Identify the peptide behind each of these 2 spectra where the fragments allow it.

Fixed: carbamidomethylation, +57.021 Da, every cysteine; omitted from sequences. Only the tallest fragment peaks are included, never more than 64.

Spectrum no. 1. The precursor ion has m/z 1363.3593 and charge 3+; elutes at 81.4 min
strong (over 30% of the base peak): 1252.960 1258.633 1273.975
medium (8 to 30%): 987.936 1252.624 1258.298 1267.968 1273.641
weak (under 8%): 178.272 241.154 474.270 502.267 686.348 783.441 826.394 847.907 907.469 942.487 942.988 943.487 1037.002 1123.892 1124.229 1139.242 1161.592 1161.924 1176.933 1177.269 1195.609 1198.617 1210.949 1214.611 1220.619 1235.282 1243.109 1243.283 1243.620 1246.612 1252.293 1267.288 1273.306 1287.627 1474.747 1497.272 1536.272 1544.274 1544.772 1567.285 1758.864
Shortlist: unknown

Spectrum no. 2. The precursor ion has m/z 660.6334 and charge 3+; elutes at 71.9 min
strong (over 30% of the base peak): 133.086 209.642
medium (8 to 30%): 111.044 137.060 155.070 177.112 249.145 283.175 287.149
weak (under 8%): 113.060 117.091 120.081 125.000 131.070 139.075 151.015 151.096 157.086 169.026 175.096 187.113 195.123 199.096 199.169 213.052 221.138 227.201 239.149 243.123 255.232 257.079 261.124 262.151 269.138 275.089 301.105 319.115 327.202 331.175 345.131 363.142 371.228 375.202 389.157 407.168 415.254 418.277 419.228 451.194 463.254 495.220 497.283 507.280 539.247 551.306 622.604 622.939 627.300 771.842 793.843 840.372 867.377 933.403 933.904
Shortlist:
  QFTSSSSMKGSCGIGGGSSR as its M+2 isotope (prob. 0.25)
Interpreted peaks: [(262.151, "y2"), (175.096, "y3++"), (627.300, "y13++"), (331.175, "y3-H2O"), (120.081, "immonium F")]

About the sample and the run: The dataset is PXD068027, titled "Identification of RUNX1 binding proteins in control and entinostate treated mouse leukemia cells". Taxonomy: Mus musculus. The study asks which proteins bind the transcription factor RUNX1 in mouse leukemia cells and whether the interactions depend on HDAC1. Mouse CM+ (Cbfb-MYH11) leukemia cells were treated with the HDAC inhibitor entinostat or DMSO for 24 h, and nuclear lysates were immunoprecipitated with anti-RUNX1 antibody for label-free proteomics (four control and five treated replicates). The sample: strain: CM+ leukemia cells (Cbfb+/56M, Mx1-Cre+), mixed C57BL/6;129S background; material: leukemia cells, nuclear lysate; health: acute myeloid leukemia; treatment: entinostat; time: 24 h; extract: anti-RUNX1 immunoprecipitation. Enzyme used for proteolysis: trypsin. Setup: Orbitrap Fusion Lumos, HCD.